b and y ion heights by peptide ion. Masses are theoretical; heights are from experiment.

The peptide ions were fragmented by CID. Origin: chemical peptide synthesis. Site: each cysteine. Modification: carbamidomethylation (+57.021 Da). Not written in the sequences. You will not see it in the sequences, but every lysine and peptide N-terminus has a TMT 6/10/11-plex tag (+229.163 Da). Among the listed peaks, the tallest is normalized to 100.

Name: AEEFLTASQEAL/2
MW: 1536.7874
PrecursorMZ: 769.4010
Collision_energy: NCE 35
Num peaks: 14
332.182 6 y3
460.240 6 y4
547.272 33 y5
559.292 9 b3
618.309 15 y6
706.361 15 b4
719.357 33 y7
819.445 70 b5
832.441 6 y8
920.493 48 b6
979.509 6 y9
991.530 100 b7
1078.562 30 b8
1206.620 15 b9

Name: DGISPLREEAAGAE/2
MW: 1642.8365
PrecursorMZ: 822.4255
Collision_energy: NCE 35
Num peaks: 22
345.197 61 b1
402.219 2 b2
484.790 3 b7²⁺
515.303 4 b3
549.311 4 b8²⁺
602.335 8 b4
613.833 14 b9²⁺
649.351 7 b10²⁺
650.331 2 y13²⁺
676.278 4 y7
684.870 9 b11²⁺
699.387 3 b5
713.380 13 b12²⁺
748.899 22 b13²⁺
812.472 5 b6
832.380 2 y8
968.573 1 b7
1042.516 8 y10
1129.548 6 y11
1242.632 2 y12
1299.654 100 y13
1368.732 3 b11

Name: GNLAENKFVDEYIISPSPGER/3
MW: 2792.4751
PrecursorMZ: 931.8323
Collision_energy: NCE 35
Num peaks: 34
401.235 3 b2
458.236 3 y4
514.319 3 b3
545.268 1 y5
585.356 4 b4
593.353 6 b7²⁺
624.317 1 y11²⁺
642.321 11 y6
666.887 14 b8²⁺
714.398 8 b5
716.422 17 b9²⁺
729.353 20 y7
731.365 2 y13²⁺
773.935 100 b10²⁺
828.441 2 b6
838.456 30 b11²⁺
842.437 16 y8
919.988 13 b12²⁺
955.521 8 y9
976.530 33 b13²⁺
983.528 2 y15²⁺
1033.072 25 b14²⁺
1040.549 9 y16²⁺
1076.588 10 b15²⁺
1105.071 3 y17²⁺
1118.584 9 y10
1140.589 6 y18²⁺
1168.631 3 b17²⁺
1185.699 1 b7
1247.627 28 y11
1310.189 6 b20²⁺
1362.654 7 y12
1461.722 3 y13
1608.790 2 y14

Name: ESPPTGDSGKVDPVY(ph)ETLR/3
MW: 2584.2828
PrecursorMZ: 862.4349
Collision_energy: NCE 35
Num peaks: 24
359.213 4 b1
389.251 2 y3
446.245 6 b2
707.883 7 b10²⁺
741.398 1 b5
757.417 12 b11²⁺
761.323 1 y5
764.902 1 y10²⁺
793.413 1 y11²⁺
798.419 2 b6
814.930 100 b12²⁺
836.929 16 y12²⁺
912.991 3 b14²⁺
913.446 19 b7
957.444 50 y7
973.477 2 y15²⁺
1022.003 5 y16²⁺
1034.506 1 b15²⁺
1070.530 6 y17²⁺
1072.471 5 y8
1099.027 3 b16²⁺
1114.046 3 y18²⁺
1171.539 2 y9
1206.093 2 b18²⁺

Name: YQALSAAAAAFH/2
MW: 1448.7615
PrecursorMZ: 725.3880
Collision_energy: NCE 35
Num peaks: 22
303.145 24 y2
374.182 11 y3
393.234 4 b1
445.219 10 y4
516.257 9 y5
521.292 8 b2
529.275 2 y11²⁺
587.294 6 y6
592.329 11 b3
658.331 4 y7
705.413 27 b4
745.363 4 y8
792.445 11 b5
858.447 4 y9
863.482 22 b6
929.484 4 y10
934.520 34 b7
1005.557 45 b8
1057.542 3 y11
1076.594 57 b9
1147.631 100 b10
1294.699 91 b11

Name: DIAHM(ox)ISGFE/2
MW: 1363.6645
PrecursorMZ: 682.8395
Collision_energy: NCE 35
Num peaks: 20
295.129 5 y2
345.197 8 b1
407.210 64 b5²⁺
439.182 11 y4
458.281 7 b2
463.752 52 b6²⁺
507.268 41 b7²⁺
529.318 25 b3
535.779 75 b8²⁺
552.266 14 y5
609.313 100 b9²⁺
666.377 38 b4
699.302 5 y6
813.413 22 b5
836.361 8 y7
907.398 3 y8
926.497 25 b6
1013.529 1 b7
1020.482 4 y9
1070.550 1 b8

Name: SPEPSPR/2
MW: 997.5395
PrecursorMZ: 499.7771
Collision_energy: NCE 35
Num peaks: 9
175.119 4 y1
272.172 3 y2
317.202 12 b1
414.255 1 b2
456.257 100 y4
543.298 84 b3
682.352 12 y6
727.382 9 b5
824.435 2 b6

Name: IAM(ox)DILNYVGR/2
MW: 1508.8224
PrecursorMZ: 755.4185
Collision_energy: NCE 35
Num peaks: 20
232.140 1 y2
331.209 3 y3
343.254 22 b1
414.291 14 b2
494.272 6 y4
561.327 6 b3
584.295 1 y10²⁺
608.315 7 y5
676.354 67 b4
721.399 11 y6
789.438 13 b5
834.483 100 y7
902.522 8 b6
949.510 11 y8
1016.565 11 b7
1096.546 8 y9
1167.583 31 y10
1179.628 7 b8
1278.697 8 b9
1335.718 6 b10

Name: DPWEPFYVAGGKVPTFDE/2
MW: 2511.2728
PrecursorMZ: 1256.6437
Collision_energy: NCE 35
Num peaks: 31
410.156 1 y3
442.250 3 b2
608.256 16 y5
628.329 21 b3
707.325 5 y6
756.401 5 y12²⁺
757.372 100 b4
854.425 4 b5
878.461 2 y14²⁺
903.485 65 b12²⁺
953.019 88 b13²⁺
1001.493 20 b6
1052.069 12 b15²⁺
1064.583 7 y7
1084.549 6 y17²⁺
1121.604 20 y8
1125.604 8 b16²⁺
1164.556 35 b7
1178.625 49 y9
1183.117 59 b17²⁺
1263.625 25 b8
1334.662 28 b9
1348.731 25 y11
1391.683 9 b10
1448.705 5 b11
1511.794 14 y12
1658.863 4 y13
1755.916 85 y14
1805.963 9 b12
1884.958 7 y15
1905.031 19 b13

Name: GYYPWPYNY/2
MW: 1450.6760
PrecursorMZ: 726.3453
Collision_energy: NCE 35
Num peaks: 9
296.124 4 y2
450.255 2 b2
556.240 66 y4
613.318 26 b3
710.371 2 b4
839.372 18 y6
896.450 100 b5
1002.436 1 y7
1156.567 8 b7

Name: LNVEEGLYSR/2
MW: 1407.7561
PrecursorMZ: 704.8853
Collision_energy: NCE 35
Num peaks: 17
262.151 3 y2
343.254 29 b1
425.214 5 y3
457.297 36 b2
538.298 4 y4
556.366 29 b3
595.320 100 y5
685.408 73 b4
724.362 62 y6
814.451 72 b5
853.405 38 y7
871.472 53 b6
952.473 25 y8
984.556 62 b7
1066.516 72 y9
1147.620 28 b8
1234.652 18 b9

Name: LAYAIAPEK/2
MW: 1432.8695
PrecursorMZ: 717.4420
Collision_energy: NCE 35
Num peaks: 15
343.254 18 b1
376.276 26 y1
414.291 27 b2
505.318 3 y2
577.355 35 b3
602.371 100 y3
648.392 58 b4
673.408 65 y4
761.476 64 b5
786.492 32 y5
832.513 67 b6
857.529 31 y6
1020.593 23 y7
1058.608 6 b8
1091.630 25 y8

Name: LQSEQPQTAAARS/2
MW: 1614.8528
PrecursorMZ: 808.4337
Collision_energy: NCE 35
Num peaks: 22
333.188 3 y3
343.254 35 b1
404.225 7 y4
471.313 36 b2
475.262 8 y5
558.345 22 b3
576.310 11 y6
687.387 77 b4
704.369 26 y7
755.912 47 b12²⁺
801.421 36 y8
815.446 100 b5
912.499 23 b6
929.480 53 y9
1040.557 23 b7
1058.522 23 y10
1141.605 11 b8
1145.555 51 y11
1212.642 14 b9
1273.613 41 y12
1283.679 12 b10
1354.716 7 b11

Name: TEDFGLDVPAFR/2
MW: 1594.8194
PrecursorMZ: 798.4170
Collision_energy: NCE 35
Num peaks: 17
331.218 2 b1
460.260 6 b2
490.277 11 y4
575.287 42 b3
589.346 100 y5
704.373 3 y6
722.356 5 b4
779.377 4 b5
874.478 4 y8
892.461 5 b6
1007.488 95 b7
1021.547 32 y9
1106.557 14 b8
1136.573 5 y10
1265.616 2 y11
1274.647 2 b10
1421.715 3 b11